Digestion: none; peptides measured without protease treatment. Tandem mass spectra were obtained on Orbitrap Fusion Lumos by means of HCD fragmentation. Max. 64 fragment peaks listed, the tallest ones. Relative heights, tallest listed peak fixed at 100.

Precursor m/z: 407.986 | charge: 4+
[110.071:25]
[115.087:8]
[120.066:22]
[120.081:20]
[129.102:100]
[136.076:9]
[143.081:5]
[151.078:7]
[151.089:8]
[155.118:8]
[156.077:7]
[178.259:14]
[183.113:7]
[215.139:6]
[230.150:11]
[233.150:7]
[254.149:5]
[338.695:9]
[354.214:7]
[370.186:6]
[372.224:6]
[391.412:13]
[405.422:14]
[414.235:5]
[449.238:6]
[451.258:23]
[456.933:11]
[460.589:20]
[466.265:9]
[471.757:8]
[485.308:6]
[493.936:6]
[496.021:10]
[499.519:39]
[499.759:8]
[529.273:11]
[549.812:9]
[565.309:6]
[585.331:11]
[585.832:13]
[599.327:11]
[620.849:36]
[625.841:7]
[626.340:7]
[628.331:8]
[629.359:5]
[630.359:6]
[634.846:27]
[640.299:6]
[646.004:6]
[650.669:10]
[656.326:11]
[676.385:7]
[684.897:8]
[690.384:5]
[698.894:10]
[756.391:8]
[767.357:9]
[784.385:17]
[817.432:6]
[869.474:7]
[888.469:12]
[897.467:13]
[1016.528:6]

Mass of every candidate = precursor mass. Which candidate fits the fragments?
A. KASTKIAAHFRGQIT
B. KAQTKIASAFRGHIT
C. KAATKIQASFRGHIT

C: KAATKIQASFRGHIT. Match counts for b and y ions: 4 for A, 6 for B and 11 for C.

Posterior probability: 0.99
Peaks accounted for: 110.071 [H immonium], 120.066 [y1], 120.081 [F immonium], 183.113 [b2-NH3], 215.139 [y2-H2O], 233.150 [y2], 254.149 [b3-NH3], 354.214 [b4-H2O], 372.224 [b4], 466.265 [b13^3+], 499.759 [y9-H2O^2+], 565.309 [y10^2+], 620.849 [y11-NH3^2+], 629.359 [y11^2+], 630.359 [b12^2+], 690.384 [b13-NH3^2+], 698.894 [b13^2+], 817.432 [y7], 888.469 [y8], 1016.528 [y9]